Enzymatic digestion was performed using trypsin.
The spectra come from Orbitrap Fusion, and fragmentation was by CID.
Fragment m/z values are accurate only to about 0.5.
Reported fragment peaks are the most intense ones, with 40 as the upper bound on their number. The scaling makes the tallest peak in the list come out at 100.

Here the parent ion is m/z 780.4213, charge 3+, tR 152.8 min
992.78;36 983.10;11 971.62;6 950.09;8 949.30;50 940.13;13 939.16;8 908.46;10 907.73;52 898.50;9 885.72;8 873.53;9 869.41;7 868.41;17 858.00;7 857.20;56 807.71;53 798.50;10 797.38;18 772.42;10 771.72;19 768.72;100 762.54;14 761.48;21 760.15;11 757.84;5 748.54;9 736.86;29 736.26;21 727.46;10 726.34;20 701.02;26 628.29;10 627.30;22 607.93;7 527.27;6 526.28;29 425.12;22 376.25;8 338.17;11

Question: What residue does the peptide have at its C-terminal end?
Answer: R = arginine.

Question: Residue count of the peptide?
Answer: Its length is 21 residues.

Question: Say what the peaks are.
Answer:
m/z 338.17: y2
m/z 425.12: y3
m/z 526.28: y4
m/z 627.30: y5
m/z 726.34: y6
m/z 797.38: y7
m/z 868.41: y8
m/z 761.48: b5
m/z 971.62: b7
m/z 607.93: b10++
m/z 701.02: b12++
m/z 736.86: b13++
m/z 772.42: b14++
m/z 807.71: b15++
m/z 857.20: b16++
m/z 907.73: b17++
m/z 898.50: b17-H2O++
m/z 949.30: b18-H2O++
m/z 992.78: b19-H2O++
m/z 527.27: y4 13C
m/z 628.29: y5 13C
m/z 727.46: y6 13C
m/z 798.50: y7 13C
m/z 869.41: y8 13C

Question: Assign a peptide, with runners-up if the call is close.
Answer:
* [TMT6plex]-GVYVLPIGDADAAAAVTTSYR | almost certain